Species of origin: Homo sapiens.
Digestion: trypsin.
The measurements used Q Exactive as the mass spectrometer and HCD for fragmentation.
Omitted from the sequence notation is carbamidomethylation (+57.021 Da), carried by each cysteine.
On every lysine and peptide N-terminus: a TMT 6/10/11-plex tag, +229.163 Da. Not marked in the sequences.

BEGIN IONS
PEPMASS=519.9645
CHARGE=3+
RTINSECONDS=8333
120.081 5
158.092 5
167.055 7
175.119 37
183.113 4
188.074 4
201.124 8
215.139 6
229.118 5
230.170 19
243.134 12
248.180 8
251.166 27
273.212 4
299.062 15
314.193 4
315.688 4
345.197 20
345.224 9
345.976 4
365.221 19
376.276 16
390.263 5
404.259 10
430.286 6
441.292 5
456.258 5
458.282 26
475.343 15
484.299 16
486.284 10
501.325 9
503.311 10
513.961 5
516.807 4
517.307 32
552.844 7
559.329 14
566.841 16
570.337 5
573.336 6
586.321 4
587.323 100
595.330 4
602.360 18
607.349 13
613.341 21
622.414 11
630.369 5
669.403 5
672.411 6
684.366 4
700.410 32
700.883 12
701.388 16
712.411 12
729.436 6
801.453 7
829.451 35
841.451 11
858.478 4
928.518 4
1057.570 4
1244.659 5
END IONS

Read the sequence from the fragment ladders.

In neutral form, the 3+ precursor at m/z 519.9645 has a mass of 1556.872 Da.

y ladder (C-terminus first), start = water + proton (19.018):
y1 175.119: +156.101 = R
y ion 501.325: +326.206 = unidentified residues
y ion 630.369: +129.044 = E
y ion 729.436: +99.067 = V
y ion 858.478: +129.042 = E
From: last y ion; to: whole peptide (MH+); difference: 699.40 = unidentified residues

Starting from a proton (1.007), the b series reads from the N-terminus:
b1 345.197: +344.190 = D with the terminal +229.16
b2 458.282: +113.085 = L/I
b3 587.323: +129.041 = E
b4 700.410: +113.087 = L/I
b5 829.451: +129.041 = E
b6 928.518: +99.067 = V
b7 1057.570: +129.052 = E

Partial sequence: DLELEVE{326.206}R. I and L are not distinguished.

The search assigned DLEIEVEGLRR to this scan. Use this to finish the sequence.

GLR weighs 326.207, for the gap of 326.206.
Calculated mass 1556.873 Da; observed 1556.872 Da.

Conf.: 99%
Interpreted peaks: 175.119 y1+ +R; 501.325 y4+ +GLR; 251.166 y4++; 630.369 y5+ +E; 315.688 y5++; 729.436 y6+ +V; 365.221 y6++; 858.478 y7+ +E; 486.284 y8++ +I; 607.349 y10++ +LE; 345.197 b1+ +D; 458.282 b2+ +L; 587.323 b3+ +E; 700.410 b4+ +I; 829.451 b5+ +E; 928.518 b6+ +V; 1057.570 b7+ +E; 158.092 y1-NH3+; 314.193 y2-NH3+; 484.299 y4-NH3+; 613.341 y5-NH3+; 712.411 y6-NH3+; 841.451 y7-NH3+; 430.286 a2+; 559.329 a3+; 672.411 a4+; 801.453 a5+; 513.961 prec-H2O+++; 201.124 internal EV-CO; 215.139 internal LE-CO; 229.118 internal EV; 243.134 internal LE; 456.258 internal EGLR; 230.170 whole tag